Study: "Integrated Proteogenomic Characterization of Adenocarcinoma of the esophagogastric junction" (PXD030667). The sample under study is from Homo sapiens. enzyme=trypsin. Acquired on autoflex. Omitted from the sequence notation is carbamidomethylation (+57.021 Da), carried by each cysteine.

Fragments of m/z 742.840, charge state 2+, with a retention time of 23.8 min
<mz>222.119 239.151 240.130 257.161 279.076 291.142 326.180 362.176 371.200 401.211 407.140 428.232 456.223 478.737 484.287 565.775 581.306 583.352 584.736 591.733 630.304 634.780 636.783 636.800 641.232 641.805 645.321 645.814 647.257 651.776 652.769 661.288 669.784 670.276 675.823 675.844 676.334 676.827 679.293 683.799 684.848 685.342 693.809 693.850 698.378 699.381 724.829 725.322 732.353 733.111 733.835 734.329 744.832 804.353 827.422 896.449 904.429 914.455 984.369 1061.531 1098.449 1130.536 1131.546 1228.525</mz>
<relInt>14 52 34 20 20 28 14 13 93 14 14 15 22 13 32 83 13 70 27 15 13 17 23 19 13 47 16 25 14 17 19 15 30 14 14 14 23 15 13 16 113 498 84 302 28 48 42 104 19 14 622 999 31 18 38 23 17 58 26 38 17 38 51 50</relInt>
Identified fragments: 239.15 is b2-H2O; 240.13 is b2-NH3; 257.16 is b2; 326.18 is b3-H3PO4; 371.20 is y3; 407.14 is b3-NH3; 484.29 is y4; 565.78 is y10-H3PO4^2+; 583.35 is y5; 641.23 is b5-NH3; 661.29 is b11-NH3^2+; 669.78 is b11^2+; 693.85 is prec-H3PO4^2+; 698.38 is y6; 733.84 is prec-H2O^2+; 734.33 is prec-NH3^2+; 804.35 is b7-H3PO4; 827.42 is y7; 896.45 is y8-H2O; 914.46 is y8; 984.37 is b8-NH3; 1061.53 is y9; 1130.54 is y10-H3PO4; 1131.55 is y10-H3PO4 13C; 1228.53 is y10
Proposed peptide: QKS[Phospho]FSEDVISHK (0.99)
Mods: phosphorylation on S3
Molecular formula: C61H98N17O24P
Calculated mass: 1483.6708 Da
Matched intensity: 65%
Backbone bonds with an ion: 9 of 11
Protein: Dystonin (DST, Q03001)
Organism: Homo sapiens
Neutral mass: 1483.665 Da
Order taken from the database: Q1-K2, S10-H11